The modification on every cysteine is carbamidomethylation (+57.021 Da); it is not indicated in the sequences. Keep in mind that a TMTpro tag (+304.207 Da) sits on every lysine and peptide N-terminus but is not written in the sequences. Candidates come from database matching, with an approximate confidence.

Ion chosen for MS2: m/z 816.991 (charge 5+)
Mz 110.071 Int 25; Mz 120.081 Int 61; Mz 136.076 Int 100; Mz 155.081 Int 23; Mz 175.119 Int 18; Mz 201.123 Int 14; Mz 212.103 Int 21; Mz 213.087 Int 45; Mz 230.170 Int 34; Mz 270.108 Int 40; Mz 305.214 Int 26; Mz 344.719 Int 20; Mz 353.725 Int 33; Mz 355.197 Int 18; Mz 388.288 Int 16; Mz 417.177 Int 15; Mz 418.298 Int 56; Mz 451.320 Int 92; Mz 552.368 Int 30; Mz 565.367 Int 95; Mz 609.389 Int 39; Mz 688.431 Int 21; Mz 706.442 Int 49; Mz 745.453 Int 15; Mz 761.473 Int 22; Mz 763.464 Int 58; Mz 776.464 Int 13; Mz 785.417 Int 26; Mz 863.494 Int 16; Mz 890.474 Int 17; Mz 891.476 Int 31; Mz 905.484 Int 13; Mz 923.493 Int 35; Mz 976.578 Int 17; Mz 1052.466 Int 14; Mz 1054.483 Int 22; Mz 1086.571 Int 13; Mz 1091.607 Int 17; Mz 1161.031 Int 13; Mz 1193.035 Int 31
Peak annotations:
451.320: y1 +K
552.368: y2 +T
609.389: y3 +G
706.442: y4 +P
353.725: y4²⁺
763.464: y5 +G
923.493: y6 +C
418.298: b1 +L
565.367: b2 +F
776.464: b4 +PN
863.494: b5 +S
976.578: b6 +L
1091.607: b7 +D
1054.483: b16²⁺
1193.035: b18²⁺ +YN
688.431: y4-H2O
344.719: y4-H2O²⁺
745.453: y5-H2O
905.484: y6-H2O
155.081: internal GP
201.123: internal SL
212.103: internal PN
213.087: internal PD
270.108: internal GPD
417.177: internal FGPD
110.071: imm. H
120.081: imm. F
136.076: imm. Y
305.214: cleaved tag
Peptide matches: {"LFPNSLDQTDM(+15.99)HGDSEYNIMFGPDICGPGTK": 0.85}
Molecular formula: C165[13C]14H272N40[15N]4O58S3
Share of listed intensity explained: 82%
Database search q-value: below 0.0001
Protein match: Calreticulin (CALR, P27797)
Protein positions: 112-142
Protein's organism: Homo sapiens
Measured neutral mass: 4079.919 Da
Residues the ladder does not order: P3-N4, Q8-E16, Y17-N18, I19-I25

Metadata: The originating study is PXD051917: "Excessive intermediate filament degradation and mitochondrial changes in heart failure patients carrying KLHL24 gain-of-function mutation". Sample from Homo sapiens. The enzyme used for digestion was trypsin. Instrument used: Orbitrap Exploris 480. Fragmentation used: HCD.